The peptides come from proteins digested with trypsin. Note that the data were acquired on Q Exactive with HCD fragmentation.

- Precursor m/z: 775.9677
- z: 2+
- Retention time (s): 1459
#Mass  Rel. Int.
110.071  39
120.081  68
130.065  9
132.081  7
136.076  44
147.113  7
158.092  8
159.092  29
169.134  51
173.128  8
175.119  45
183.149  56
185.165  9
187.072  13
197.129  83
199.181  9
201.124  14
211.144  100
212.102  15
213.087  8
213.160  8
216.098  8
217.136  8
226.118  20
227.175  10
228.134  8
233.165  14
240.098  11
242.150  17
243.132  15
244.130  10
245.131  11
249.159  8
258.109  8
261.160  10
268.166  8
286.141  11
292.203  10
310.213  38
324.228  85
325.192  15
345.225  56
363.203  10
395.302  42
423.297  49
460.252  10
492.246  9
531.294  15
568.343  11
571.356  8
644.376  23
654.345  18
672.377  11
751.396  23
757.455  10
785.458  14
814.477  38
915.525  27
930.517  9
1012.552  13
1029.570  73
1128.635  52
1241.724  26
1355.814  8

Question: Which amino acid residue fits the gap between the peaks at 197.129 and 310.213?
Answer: The difference is 113.084, which corresponds to leucine or isoleucine (L/I), residue mass 113.084.

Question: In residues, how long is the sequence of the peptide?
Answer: Its length is 15 residues.

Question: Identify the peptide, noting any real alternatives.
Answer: VPLLVNTGLLADVAR
Chance of being right: 99%
Other possibilities: n/a

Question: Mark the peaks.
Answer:
- 211.144: int(PL)
- 324.228: int(PLL)
- 197.129: b2
- 1029.570: y10
- 345.225: y3
- 183.149: int(PL-CO)
- 1128.635: y11
- 169.134: a2
- 423.297: b4
- 175.119: y1
- 395.302: a4
- 310.213: b3
- 814.477: y8
- 915.525: y9
- 1241.724: y12
- 644.376: y6
- 531.294: y5
- 1012.552: y10-NH3
- 187.072: int(AD)
- 286.141: int(ADV)
- 227.175: int(LL)
- 460.252: y4
- 757.455: y7
- 292.203: b3-H2O
- 185.165: int(LV-CO)
- 199.181: int(LL-CO)
- 216.098: int(NT)
- 158.092: y1-NH3
- 213.160: int(LV)

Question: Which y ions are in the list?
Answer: y1, y3, y4, y5, y6, y7, y8, y9, y10, y11 and y12.